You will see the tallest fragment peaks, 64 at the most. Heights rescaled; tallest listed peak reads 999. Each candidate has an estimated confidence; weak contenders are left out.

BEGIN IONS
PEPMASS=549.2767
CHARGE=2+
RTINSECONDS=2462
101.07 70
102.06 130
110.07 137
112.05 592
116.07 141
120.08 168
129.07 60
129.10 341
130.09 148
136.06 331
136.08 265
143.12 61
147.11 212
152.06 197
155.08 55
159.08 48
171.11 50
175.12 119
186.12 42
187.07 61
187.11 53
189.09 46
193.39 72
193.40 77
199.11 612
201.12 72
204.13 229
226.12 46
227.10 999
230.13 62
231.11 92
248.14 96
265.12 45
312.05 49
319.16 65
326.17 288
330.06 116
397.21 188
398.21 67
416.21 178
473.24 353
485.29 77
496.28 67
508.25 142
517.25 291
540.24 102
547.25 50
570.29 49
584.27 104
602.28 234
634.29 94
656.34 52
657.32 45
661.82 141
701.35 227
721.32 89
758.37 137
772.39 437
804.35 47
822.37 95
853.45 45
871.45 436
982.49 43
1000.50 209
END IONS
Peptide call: PEVAVEGPN[Deamidated]GK
P(correct): 99%
PTMs: deamidation on N9
Precursor error: -1.1 ppm
Intensity explained: 58%
Backbone bonds with an ion: 10 of 10
Protein: Neuroblast differentiation-associated protein AHNAK (AHNAK, Q09666)
Organism: Homo sapiens
Precursor neutral mass: 1096.539 Da
Order not shown by the fragments: none
What each peak is: y1 at 147.11 | y2 at 204.13 | y3 at 319.16 | y4 at 416.21 | y5 at 473.24 | y6 at 602.28 | y7 at 701.35 | y8 at 772.39 | y9 at 871.45 | y10 at 1000.50 | b2 at 227.10 | b3 at 326.17 | b4 at 397.21 | b5 at 496.28 | y1-H2O at 129.10 | y1-NH3 at 130.09 | y2-H2O at 186.12 | y2-NH3 at 187.11 | y4-H2O at 398.21 | y6-H2O at 584.27 | y9-H2O at 853.45 | y10-H2O at 982.49 | a2 at 199.11 | internal VA-CO at 143.12 | internal GP at 155.08 | internal EG-CO at 159.08 | internal VA at 171.11 | internal EG at 187.07 | imm(E) at 102.06

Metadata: The sample comes from Homo sapiens. Recorded for this sample: material: saliva; clinical group: healthy; fraction: 3. Fragmentation method: HCD.